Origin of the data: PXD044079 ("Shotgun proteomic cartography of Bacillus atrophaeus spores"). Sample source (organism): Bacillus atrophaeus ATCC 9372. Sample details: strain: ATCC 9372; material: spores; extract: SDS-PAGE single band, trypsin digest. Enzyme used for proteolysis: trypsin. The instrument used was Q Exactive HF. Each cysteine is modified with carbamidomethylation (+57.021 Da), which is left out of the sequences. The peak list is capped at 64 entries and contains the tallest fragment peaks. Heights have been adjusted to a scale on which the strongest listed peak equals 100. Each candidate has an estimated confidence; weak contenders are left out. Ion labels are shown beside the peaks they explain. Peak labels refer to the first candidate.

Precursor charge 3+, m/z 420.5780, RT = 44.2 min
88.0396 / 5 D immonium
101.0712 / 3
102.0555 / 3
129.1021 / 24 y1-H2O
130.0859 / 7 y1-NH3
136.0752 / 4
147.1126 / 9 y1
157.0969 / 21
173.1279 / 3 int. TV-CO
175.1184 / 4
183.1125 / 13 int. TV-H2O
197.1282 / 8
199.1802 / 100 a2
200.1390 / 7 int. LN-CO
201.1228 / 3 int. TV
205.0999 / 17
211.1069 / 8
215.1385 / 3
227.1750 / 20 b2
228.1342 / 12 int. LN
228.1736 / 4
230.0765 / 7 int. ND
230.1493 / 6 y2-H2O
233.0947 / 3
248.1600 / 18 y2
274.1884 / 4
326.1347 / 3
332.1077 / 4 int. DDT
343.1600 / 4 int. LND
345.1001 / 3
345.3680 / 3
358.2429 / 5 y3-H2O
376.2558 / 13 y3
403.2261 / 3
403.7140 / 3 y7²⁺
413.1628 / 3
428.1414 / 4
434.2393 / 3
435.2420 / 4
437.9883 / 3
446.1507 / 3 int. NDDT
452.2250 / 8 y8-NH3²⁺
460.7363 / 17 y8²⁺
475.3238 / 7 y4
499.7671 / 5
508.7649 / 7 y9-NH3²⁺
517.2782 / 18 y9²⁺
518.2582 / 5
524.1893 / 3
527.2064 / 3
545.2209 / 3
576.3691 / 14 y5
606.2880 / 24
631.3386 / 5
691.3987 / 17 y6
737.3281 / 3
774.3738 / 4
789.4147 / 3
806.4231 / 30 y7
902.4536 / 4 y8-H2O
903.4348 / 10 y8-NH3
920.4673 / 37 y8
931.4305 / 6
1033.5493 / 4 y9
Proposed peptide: IILNDDTVKTK
Reliability: 0.99
Formula: C55H98N14O19; Calculated monoisotopic mass: 1258.7133 Da; Precursor mass error: -0.9 ppm; Matched intensity: 72%; Source protein: Spore peptidoglycan hydrolase (BATR1942_18690, A0ABN3ZFU9); Taxon: Bacillus atrophaeus; Order not shown by the fragments: none